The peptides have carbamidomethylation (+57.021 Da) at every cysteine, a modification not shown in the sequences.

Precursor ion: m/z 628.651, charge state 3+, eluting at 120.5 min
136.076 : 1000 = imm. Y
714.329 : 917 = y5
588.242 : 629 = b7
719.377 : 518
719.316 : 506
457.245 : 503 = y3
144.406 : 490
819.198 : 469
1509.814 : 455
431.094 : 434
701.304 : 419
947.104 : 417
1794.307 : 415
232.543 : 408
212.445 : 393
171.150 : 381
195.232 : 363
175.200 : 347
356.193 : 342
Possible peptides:
1. MAAAGADAVLVVTPCFYK (0.60)
Neutral mass: 1882.931 Da

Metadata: Sample organism: Sparus aurata. Sample conditions: material: liver; trial: net handling; time: 45 days. Digest: trypsin. What were the spectra measured on? Q Exactive.